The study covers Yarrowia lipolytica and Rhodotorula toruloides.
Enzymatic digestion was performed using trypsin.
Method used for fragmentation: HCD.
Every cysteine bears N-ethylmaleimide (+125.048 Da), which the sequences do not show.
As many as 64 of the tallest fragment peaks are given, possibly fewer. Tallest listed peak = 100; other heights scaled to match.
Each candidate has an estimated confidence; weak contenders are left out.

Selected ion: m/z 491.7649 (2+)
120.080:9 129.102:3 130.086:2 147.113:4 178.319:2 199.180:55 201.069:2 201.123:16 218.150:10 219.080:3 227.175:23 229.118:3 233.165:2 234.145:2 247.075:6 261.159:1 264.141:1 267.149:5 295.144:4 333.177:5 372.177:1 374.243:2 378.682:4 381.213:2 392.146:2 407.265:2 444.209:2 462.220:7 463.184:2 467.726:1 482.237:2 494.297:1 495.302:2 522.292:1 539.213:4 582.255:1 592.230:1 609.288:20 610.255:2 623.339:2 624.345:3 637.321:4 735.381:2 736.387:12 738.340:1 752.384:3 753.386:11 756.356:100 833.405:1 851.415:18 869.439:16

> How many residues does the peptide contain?
The peptide has 8 residues.

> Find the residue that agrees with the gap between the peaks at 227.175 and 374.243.
The gap equals 147.068 and corresponds to phenylalanine (F), which has a residue mass of 147.068.

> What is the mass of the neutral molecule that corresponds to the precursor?
The neutral mass is 981.515 Da, from (m/z − 1.00728) × 2.

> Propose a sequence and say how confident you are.
1) LLFFEDAK 0.99

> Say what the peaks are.
imm. F	120.080
y1-H2O	129.102
y1-NH3	130.086
y1	147.113
a2	199.180
y2-NH3	201.123
y2	218.150
b2	227.175
internal-LF-CO	233.165
internal-LF	261.159
internal-FF-CO	267.149
internal-FF	295.144
y3	333.177
b3	374.243
y6²⁺	378.682
internal-FED	392.146
y4-H2O	444.209
y4	462.220
internal-FEDA	463.184
internal-FFED	539.213
y5	609.288
y6-H2O	738.340
y6	756.356
y7	869.439

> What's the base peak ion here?
The signal at m/z 756.356 is annotated y6: the last 6 residues (FFEDAK), charge 1+.

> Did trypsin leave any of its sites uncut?
No.